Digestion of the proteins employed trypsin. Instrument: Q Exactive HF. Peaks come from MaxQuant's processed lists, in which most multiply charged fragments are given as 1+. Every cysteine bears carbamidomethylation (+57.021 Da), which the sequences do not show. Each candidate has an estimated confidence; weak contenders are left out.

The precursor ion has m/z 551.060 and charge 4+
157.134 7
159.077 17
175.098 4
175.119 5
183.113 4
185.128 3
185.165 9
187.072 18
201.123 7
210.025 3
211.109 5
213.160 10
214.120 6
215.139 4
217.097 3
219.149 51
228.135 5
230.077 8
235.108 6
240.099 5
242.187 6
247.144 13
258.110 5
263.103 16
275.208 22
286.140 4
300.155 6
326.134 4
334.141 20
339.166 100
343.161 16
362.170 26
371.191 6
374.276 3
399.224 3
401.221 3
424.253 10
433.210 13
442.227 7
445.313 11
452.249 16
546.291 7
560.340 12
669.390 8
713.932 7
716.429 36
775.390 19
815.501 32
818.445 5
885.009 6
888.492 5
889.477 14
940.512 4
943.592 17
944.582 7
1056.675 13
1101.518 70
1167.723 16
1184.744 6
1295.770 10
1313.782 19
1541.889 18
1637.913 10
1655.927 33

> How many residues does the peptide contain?
Number of residues: 20.

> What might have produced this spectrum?
1. VFDALNDLEQLKVGVDAVKK, confident

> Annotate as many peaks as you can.
y2: 275.208
y3: 374.276
y4: 445.313
y5: 560.340
y7: 716.429
y8: 815.501
y9: 943.592
y10: 1056.675
y11: 1184.744
y12: 1313.782
y13 2+: 713.932
y14: 1541.889
y15: 1655.927
y16 2+: 885.009
b2: 247.144
b3: 362.170
b4: 433.210
b5: 546.291
y12-H2O: 1295.770
y15-H2O: 1637.913
a2: 219.149
internal AL-CO: 157.134
internal DA-CO: 159.077
internal AL: 185.128
internal DA: 187.072
internal LN: 228.135
internal ND: 230.077
internal FD-CO: 235.108
internal EQ-H2O: 240.099
internal LK: 242.187
internal EQ: 258.110
internal FD: 263.103
internal VDA: 286.140
internal DAL: 300.155
internal FDA: 334.141
internal LND: 343.161
internal LEQ: 371.191

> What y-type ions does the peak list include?
y2, y3, y4, y5, y7, y8, y9, y10, y11, y12, y13, y14, y15 and y16.